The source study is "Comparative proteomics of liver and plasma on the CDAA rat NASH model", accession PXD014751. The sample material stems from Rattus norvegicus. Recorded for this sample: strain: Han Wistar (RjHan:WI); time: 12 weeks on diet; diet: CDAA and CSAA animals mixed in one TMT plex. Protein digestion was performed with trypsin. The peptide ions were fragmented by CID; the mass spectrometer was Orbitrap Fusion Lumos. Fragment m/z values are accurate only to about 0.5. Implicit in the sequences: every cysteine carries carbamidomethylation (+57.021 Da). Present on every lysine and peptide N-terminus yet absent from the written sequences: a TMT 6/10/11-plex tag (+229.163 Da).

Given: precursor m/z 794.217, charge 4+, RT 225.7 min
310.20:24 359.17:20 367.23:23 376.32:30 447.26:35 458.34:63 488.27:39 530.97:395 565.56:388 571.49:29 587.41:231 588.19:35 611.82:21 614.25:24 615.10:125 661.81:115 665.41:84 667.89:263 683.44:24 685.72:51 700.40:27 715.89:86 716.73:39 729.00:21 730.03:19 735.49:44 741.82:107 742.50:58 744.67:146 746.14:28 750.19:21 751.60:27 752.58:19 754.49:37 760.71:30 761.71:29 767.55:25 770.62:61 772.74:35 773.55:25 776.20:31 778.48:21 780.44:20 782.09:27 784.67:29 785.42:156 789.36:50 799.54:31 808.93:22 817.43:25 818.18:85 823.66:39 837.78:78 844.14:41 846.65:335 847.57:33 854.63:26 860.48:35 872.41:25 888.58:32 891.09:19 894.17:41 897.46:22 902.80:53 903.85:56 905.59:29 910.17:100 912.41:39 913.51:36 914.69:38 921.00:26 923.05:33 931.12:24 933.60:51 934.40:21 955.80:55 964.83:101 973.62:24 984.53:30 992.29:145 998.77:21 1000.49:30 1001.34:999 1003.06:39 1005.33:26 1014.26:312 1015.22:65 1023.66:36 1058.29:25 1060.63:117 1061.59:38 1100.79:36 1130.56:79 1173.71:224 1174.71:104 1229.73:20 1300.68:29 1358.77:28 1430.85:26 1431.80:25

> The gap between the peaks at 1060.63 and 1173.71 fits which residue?
Observed 113.08, residue mass 113.08, matched to leucine or isoleucine (L/I).

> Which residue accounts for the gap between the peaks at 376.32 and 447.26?
The spacing comes out at 70.94. That corresponds to alanine (A), residue mass 71.04.

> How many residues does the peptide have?
24 residues long.

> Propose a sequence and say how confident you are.
VALNDGNFIPVLGFGTTVPEKVAK
ID confidence: confident

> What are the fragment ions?
y(15)^2+ at 1001.34, b(8)^2+ at 530.97, y(6)^2+ at 565.56, y(12)^2+ at 846.65, b(18)-H2O^2+ at 1014.26, y(15)^3+ at 667.89, b(9)^2+ at 587.41, b(9) at 1173.71, y(10)^2+ at 744.67, y(15)-H2O^2+ at 992.29, y(7)^2+ at 615.10, b(8) at 1060.63, y(15)-H2O^3+ at 661.81, b(12)^2+ at 741.82, b(9) isotope at 1174.71, b(17)-H2O^2+ at 964.83, y(9)^2+ at 715.89, y(11)^2+ at 818.18, y(8)^2+ at 665.41, b(5) at 742.50, b(8) isotope at 1061.59, y(2) at 447.26, b(6) at 799.54, y(1) at 376.32, y(9) at 1430.85, y(9) isotope at 1431.80